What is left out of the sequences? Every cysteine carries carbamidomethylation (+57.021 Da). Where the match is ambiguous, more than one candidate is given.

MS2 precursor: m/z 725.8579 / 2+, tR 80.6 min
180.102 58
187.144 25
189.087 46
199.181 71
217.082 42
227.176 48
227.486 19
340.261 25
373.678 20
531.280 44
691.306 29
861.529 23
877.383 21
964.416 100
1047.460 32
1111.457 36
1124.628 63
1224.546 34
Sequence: LILM(+15.99)SWCPDTAK (high)
Modified residues: oxidation on M4; Explained intensity: 72%; Cleavages seen: 6 of 11; Observed mass: 1449.701 Da; Stretches of unproven order: P8-K12
Peak identities: 964.416 y8; 199.181 a2; 227.176 b2; 189.087 int DT-CO; 531.280 y5; 217.082 int DT; 1111.457 y9; 1224.546 y10; 1047.460 y9-CH4SO; 691.306 y6; 340.261 b3; 877.383 y7

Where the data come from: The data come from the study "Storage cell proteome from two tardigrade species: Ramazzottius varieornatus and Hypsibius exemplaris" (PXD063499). Species listed for the study: Ramazzottius varieornatus and Hypsibius exemplaris. Sample details: material: storage cells; treatment: starved 48 h. Proteins were digested with trypsin. Fragmentation: HCD; instrument: Orbitrap Exploris 480.